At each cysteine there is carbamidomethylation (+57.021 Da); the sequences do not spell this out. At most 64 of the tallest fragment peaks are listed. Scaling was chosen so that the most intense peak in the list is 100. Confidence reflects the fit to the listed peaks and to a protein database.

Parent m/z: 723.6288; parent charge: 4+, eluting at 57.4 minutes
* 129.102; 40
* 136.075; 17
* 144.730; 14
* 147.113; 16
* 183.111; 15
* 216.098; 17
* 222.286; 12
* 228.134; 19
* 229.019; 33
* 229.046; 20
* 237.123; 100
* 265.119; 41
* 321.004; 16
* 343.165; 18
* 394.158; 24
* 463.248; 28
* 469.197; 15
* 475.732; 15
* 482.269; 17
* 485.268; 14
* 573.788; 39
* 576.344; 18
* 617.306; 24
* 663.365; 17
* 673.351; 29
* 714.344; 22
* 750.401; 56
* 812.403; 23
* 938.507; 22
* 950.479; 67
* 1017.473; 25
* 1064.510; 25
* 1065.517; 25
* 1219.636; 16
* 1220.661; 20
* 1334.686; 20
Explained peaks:
y1-H2O 129.102
y1 147.113
b4²⁺ 237.123
y4 463.248
y5 576.344
y6 663.365
b6 673.351
y7 750.401
b9 1017.473
y12 1219.636
Shortlist:
#1 KSQESLTENPSETLKPATSISSISQTK	90%
Chemical formula: C121H207N33O48; Calculated monoisotopic mass: 2890.4771 Da; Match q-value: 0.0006; Source protein: Neurobeachin (NBEA, Q8NFP9); Order taken from the database: K1-E4, S5-L6, T7-N9, P10-K15, P16-I20, S24-T26

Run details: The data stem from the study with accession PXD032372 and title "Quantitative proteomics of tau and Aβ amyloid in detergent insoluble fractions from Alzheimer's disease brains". The sample was sourced from Homo sapiens. Sample conditions: material: frontal cortex; clinical group: Alzheimer's disease. Proteolysis was carried out with trypsin. Instrument: Orbitrap Eclipse (fragmentation by HCD).